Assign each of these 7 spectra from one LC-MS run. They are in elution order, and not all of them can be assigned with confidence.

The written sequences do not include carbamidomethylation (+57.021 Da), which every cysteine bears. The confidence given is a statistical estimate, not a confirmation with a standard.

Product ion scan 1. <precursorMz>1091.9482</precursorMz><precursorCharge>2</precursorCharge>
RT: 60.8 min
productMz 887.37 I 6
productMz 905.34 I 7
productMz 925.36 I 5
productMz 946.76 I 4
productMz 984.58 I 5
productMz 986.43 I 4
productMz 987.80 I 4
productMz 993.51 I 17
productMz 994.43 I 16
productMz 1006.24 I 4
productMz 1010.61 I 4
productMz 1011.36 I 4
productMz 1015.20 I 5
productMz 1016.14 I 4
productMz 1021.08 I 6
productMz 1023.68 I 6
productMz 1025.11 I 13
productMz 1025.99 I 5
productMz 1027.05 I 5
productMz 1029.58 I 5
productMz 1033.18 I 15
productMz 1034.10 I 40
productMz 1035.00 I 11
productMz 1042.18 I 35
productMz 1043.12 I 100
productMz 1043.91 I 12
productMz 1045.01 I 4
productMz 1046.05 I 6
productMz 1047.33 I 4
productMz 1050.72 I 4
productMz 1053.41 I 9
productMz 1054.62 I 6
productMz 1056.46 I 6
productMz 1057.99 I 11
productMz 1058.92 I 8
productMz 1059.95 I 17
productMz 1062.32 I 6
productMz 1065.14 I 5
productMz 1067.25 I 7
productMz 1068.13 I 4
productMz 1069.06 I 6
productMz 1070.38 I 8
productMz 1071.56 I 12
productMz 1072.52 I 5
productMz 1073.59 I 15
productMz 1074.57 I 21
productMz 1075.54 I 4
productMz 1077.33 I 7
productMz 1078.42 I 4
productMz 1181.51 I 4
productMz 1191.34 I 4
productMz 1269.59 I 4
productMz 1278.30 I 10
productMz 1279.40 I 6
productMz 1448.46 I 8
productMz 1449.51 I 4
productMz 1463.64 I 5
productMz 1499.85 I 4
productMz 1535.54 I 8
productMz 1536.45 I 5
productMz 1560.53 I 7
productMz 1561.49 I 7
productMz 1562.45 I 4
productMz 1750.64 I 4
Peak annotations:
  1043.12 parent-98^2+
  1278.30 y11
  1535.54 y14
  1448.46 y13
  905.34 b9
  1077.33 y9
  1279.40 y11 M+1
  887.37 b9-18
  1536.45 y14 M+1
  1191.34 y10
  1750.64 y16
  1449.51 y13 M+1
Peptide: GDM(ox)ISQSGLSNSTES(ph)LDSMK
P(correct): 0.35
Could also be: GDM(ox)ISQSGLSNSTESLDS(ph)MK 0.20; GDM(ox)ISQSGLSNS(ph)TESLDSMK 0.15; GDM(ox)ISQSGLSNST(ph)ESLDSMK 0.15
The doubt is over which residue is modified.

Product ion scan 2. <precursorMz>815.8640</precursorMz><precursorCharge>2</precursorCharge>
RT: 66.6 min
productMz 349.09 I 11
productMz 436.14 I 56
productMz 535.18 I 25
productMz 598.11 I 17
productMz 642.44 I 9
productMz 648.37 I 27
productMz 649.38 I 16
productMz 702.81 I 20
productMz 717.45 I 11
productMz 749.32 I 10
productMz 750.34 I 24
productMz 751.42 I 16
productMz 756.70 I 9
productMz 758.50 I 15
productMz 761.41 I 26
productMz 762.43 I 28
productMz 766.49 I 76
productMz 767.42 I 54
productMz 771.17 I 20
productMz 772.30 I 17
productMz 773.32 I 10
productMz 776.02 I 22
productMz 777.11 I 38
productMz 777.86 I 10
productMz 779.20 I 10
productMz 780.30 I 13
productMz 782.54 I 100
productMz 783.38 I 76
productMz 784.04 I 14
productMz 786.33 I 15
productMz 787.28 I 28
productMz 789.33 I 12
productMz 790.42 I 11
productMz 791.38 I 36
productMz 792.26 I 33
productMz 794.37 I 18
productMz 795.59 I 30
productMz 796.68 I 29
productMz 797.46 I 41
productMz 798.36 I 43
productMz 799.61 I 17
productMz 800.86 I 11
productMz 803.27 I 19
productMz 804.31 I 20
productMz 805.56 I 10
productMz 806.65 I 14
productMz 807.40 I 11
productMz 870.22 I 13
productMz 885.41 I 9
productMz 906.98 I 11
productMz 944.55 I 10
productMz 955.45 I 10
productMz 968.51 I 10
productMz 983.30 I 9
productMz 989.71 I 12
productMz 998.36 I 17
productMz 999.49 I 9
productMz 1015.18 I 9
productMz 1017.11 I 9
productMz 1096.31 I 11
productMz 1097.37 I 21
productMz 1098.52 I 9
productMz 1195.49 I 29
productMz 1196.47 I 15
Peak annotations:
  766.49 parent-98^2+
  436.14 y4
  1195.49 b10
  648.37 y6
  761.41 y7
  535.18 y5
  771.17 b6
  998.36 b9-98
  1196.47 b10 M+1
  870.22 b7
  1096.31 b9
  349.09 y3
  999.49 b9-98 M+1
  885.41 b8-98
  983.30 b8
Peptide: S(ph)ESEEEVLLVSSSR
P(correct): 0.85
Could also be: SES(ph)EEEVLLVSSSR 0.15
The doubt is over which residue is modified.
Formula: C63H108N17O31P

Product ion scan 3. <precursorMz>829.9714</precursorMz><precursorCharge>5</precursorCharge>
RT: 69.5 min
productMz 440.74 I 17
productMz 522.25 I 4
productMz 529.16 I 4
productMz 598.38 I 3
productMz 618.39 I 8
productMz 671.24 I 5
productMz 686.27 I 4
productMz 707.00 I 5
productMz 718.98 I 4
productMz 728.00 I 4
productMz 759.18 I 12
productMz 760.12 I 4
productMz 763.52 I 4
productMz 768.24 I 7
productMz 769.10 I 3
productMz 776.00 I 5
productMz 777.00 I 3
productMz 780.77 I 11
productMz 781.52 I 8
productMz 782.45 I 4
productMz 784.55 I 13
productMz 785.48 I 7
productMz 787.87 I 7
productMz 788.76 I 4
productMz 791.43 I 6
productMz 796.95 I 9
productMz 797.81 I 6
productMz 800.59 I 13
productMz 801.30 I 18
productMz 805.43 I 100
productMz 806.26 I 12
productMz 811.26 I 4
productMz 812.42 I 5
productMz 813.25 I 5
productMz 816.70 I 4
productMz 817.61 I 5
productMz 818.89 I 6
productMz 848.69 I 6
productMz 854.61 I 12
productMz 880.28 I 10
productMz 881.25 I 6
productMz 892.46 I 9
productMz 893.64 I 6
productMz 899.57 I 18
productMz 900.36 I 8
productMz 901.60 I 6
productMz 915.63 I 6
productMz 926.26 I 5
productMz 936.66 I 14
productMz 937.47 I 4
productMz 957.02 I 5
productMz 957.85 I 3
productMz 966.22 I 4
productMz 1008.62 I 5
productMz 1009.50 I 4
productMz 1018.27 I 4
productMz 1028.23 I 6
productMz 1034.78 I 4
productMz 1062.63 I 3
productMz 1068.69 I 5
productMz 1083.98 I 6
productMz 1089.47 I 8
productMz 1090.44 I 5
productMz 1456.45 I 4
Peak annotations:
  440.74 y7^2+
  936.66 b19^2+
  854.61 y22^3+
  759.18 y19^3+
  880.28 y7
  892.46 y23^3+
  618.39 y10^2+
  881.25 y7 M+1
  1068.69 b21^2+
  957.02 y17-98^2+
  529.16 y4
  598.38 y5-98
Peptide: ASQPSPPAQEAGYSTLAQSYTPDHPSELPEEPSS(ph)PQER
P(correct): 0.75
Could also be: ASQPSPPAQEAGYSTLAQSYTPDHPSELPEEPS(ph)SPQER 0.10
The doubt is over which residue is modified.

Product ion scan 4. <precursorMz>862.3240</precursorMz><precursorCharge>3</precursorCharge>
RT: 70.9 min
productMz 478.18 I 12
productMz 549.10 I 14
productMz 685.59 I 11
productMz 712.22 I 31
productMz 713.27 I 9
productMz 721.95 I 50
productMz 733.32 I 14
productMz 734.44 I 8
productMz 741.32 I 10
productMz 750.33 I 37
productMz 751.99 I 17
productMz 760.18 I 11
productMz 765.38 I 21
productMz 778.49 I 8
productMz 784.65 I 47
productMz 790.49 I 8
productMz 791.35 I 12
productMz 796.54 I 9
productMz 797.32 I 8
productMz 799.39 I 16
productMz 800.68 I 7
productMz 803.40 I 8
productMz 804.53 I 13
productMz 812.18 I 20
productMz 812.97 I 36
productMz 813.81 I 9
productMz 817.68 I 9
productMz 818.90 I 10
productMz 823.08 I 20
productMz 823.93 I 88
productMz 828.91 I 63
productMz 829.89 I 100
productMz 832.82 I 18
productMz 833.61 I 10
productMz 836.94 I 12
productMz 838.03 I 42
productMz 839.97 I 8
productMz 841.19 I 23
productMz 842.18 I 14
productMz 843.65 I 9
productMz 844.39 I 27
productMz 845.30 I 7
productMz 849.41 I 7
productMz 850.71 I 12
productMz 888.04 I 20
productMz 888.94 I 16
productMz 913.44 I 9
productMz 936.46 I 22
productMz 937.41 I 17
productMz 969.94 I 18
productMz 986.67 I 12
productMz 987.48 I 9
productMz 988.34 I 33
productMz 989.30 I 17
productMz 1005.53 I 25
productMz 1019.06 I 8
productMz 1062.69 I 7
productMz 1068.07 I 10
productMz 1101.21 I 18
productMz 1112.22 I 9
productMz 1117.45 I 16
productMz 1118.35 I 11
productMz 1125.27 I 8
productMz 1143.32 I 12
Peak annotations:
  823.93 b14-98^2+
  721.95 y12^2+
  750.33 b13-98^2+
  988.34 y8
  712.22 y6
  1005.53 b17-98^2+
  841.19 y7
  765.38 y13^2+
  969.94 b16-98^2+
  989.30 y8 M+1
  799.39 b13^2+
  1117.45 y9
  549.10 y5
  842.18 y7 M+1
  478.18 y4
  1143.32 b9
  1118.35 y9 M+1
  760.18 b6
  913.44 y15^2+
  713.27 y6 M+1
  1019.06 b16^2+
  1125.27 b9-18
  1062.69 b18-98^2+
Peptide: KDS(ph)EGYS(ph)ESPDLEFEYADTDK
P(correct): 0.55
Could also be: KDS(ph)EGYSES(ph)PDLEFEYADTDK 0.15; KDSEGY(ph)S(ph)ESPDLEFEYADTDK 0.10; KDS(ph)EGY(ph)SESPDLEFEYADTDK 0.10
The doubt is over which residue is modified.

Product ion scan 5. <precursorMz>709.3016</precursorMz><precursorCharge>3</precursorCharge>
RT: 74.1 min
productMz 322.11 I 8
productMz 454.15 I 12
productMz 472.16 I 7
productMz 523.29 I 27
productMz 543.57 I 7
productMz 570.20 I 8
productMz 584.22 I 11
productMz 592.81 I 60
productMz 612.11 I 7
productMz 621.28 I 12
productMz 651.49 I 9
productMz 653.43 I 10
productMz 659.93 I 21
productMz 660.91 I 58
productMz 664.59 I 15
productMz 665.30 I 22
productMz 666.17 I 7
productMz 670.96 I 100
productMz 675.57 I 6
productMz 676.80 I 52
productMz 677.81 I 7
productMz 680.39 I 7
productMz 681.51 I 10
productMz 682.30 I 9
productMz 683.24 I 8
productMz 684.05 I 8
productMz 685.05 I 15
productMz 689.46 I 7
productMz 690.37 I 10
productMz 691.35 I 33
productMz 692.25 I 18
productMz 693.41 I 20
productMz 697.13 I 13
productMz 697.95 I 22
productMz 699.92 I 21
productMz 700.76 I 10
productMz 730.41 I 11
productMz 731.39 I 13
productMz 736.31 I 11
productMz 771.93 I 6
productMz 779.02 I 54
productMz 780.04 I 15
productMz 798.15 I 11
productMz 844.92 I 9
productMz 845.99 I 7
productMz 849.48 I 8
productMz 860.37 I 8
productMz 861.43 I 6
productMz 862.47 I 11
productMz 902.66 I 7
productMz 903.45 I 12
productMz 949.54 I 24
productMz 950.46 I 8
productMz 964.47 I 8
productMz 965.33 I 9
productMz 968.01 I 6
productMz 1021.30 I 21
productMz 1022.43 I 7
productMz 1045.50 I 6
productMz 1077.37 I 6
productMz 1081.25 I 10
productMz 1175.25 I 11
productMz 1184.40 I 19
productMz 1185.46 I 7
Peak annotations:
  779.02 y13^2+
  676.80 parent-98^3+
  523.29 y8^2+
  949.54 y16^2+
  731.39 y5
  736.31 a7
  584.22 y4
  730.41 y12^2+
  862.47 y14^2+
  1081.25 b10
  653.43 y10^2+
  570.20 b5
  322.11 y2
  860.37 y6
  472.16 b5-98
  689.46 b13-18^2+
  1045.50 y8
  771.93 b14^2+
Peptide: DLSSS(ph)PPGPYGQEM(ox)YVFR
P(correct): 0.75
Could also be: DLS(ph)SSPPGPYGQEM(ox)YVFR 0.15; DLSS(ph)SPPGPYGQEM(ox)YVFR 0.05
The doubt is over which residue is modified.

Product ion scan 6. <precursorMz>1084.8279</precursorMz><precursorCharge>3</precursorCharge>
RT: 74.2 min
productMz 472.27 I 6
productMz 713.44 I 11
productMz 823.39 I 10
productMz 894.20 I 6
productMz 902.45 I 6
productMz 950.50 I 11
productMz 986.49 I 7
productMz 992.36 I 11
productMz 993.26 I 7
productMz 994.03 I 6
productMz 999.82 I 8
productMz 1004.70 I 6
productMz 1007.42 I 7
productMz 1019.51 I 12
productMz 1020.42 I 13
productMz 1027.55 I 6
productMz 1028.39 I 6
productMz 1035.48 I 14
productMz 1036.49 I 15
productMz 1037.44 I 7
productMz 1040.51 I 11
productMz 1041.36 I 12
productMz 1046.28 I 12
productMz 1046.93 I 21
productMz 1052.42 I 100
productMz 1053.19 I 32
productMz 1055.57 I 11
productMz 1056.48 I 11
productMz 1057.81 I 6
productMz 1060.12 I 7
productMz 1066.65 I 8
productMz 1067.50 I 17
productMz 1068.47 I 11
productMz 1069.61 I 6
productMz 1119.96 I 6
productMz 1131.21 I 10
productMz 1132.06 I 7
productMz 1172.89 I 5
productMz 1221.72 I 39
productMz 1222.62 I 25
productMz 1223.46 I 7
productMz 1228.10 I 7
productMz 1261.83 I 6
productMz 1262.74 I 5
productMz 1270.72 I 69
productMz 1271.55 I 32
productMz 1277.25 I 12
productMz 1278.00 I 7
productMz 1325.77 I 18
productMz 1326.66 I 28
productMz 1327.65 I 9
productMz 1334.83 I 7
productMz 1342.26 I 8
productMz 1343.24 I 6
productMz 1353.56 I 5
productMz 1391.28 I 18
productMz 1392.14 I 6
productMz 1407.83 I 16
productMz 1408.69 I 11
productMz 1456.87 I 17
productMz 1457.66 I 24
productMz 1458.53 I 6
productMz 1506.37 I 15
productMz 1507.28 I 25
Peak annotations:
  1052.42 parent-98^3+
  1270.72 y23^2+
  1221.72 y23-98^2+ or y22^2+
  1325.77 y24-18^2+ or a12
  1391.28 y25^2+
  1067.50 b19^2+
  1456.87 y26^2+
  1407.83 y26-98^2+
  1506.37 y27^2+
  713.44 b6
  950.50 y17^2+
  1056.48 y19^2+
  992.36 y9
  823.39 y16-98^2+
  1131.21 b20^2+
  999.82 y18^2+
  1342.26 y25-98^2+ or b25-18^2+
  1334.83 y24^2+
  993.26 y9 M+1
  1007.42 y19-98^2+
  894.20 y9-98
  1004.70 y27^3+
  472.27 b4
  1172.89 y22-98^2+
  1353.56 b12
Peptide: LQVMIQPSEDIVRPENGPEQPQAGSS(ph)AS(ph)K
P(correct): 0.50
Could also be: LQVMIQPSEDIVRPENGPEQPQAGS(ph)SAS(ph)K 0.20; LQVMIQPSEDIVRPENGPEQPQAGS(ph)S(ph)ASK 0.20
The doubt is over which residue is modified.

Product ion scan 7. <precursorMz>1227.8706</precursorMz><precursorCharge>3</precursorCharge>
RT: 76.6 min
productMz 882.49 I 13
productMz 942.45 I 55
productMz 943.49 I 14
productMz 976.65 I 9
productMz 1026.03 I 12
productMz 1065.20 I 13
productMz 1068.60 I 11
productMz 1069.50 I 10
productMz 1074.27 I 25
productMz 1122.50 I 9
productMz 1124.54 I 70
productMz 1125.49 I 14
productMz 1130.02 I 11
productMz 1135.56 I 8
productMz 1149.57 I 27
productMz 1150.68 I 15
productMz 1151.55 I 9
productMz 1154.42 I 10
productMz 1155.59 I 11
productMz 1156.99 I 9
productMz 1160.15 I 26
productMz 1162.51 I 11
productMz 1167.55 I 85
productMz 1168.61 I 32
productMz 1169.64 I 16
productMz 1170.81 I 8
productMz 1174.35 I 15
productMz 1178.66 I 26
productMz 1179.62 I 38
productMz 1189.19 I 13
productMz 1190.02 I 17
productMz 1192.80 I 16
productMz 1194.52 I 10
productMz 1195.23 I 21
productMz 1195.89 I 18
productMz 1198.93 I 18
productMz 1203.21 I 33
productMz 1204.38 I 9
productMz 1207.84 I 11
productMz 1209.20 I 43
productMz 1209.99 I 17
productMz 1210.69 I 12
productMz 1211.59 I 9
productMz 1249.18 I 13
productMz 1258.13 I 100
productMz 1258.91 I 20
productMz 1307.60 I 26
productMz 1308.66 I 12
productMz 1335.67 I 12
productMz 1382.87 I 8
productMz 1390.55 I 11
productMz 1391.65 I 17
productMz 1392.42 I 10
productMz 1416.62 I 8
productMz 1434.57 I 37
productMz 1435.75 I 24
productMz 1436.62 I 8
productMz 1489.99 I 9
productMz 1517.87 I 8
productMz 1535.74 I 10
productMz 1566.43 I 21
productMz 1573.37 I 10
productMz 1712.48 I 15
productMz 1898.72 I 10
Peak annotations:
  1258.13 y22^2+
  1167.55 b12
  1124.54 y19^2+
  942.45 y8
  1209.20 y22-98^2+ or y21^2+
  1434.57 b15
  1168.61 b12 M+1
  1149.57 b12-18
  1307.60 y23^2+ or a14
  1074.27 y18^2+
  1435.75 b15 M+1
  1195.23 parent-98^3+
  1566.43 y28^2+
  1391.65 y25^2+
  1150.68 b12-18 M+1
  1174.35 y20^2+
  943.49 y8 M+1
  882.49 b9-18
  1335.67 b14
  1068.60 b11
  1535.74 b16
  1416.62 b15-18
Peptide: GPSPLVTM(ox)TPAVPAVTPVDEES(ph)S(ph)DGEPDQEAVQR
P(correct): 0.70
Could also be: GPSPLVTM(ox)TPAVPAVT(ph)PVDEESS(ph)DGEPDQEAVQR 0.10; GPSPLVTM(ox)TPAVPAVT(ph)PVDEES(ph)SDGEPDQEAVQR 0.10
The doubt is over which residue is modified.

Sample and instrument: Sample origin: Mus musculus. Global hippocampal phosphoproteome profiling of the 5XFAD familial Alzheimer's disease mouse model versus wild-type mice across three ages (three, six and nine months) with equal numbers of males and females. These runs belong to the nine-month time point. Recorded for this sample: material: hippocampus; time: 9 months of age; extract: TiO2-enriched phosphopeptides. Proteolytic enzyme: trypsin. These are CID spectra acquired on LTQ Orbitrap Elite. Low-resolution MS/MS; allow 0.5 m/z on fragment masses.